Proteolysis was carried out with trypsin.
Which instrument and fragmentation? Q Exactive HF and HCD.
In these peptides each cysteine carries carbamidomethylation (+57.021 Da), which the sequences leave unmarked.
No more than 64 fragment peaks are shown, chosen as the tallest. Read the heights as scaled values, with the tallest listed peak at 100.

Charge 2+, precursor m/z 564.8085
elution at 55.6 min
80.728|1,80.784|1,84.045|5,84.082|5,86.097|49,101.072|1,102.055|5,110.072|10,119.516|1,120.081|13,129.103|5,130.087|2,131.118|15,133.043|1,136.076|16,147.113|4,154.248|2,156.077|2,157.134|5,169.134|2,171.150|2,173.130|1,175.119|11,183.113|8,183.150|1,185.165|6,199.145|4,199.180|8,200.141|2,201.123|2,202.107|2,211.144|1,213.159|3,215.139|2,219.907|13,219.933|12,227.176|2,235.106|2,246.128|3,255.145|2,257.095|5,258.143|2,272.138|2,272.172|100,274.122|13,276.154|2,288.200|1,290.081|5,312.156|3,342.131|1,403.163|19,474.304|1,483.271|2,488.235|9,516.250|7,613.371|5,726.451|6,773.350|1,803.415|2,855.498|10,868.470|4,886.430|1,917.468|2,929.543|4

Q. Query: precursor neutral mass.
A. The expression (m/z − 1.00728) × 2 evaluates to 1127.602 Da.

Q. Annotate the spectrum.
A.
  175.119 y1
  272.172 y2
  613.371 y5
  726.451 y6
  855.498 y7
  274.122 b2
  403.163 b3
  516.250 b4
  255.145 y2-NH3
  246.128 a2
  199.180 LL-CO internal
  227.176 LL internal
  290.081 CE internal
  84.045 E-H2O immonium
  86.097 L/I immonium
  102.055 E immonium
  133.043 C(cam) immonium

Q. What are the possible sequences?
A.
1. LCELLIDPR	99%

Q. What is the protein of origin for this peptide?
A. Serine/threonine-protein phosphatase 4 regulatory subunit 2 (PPP4R2r, Q9W2U4), residues 109 to 117.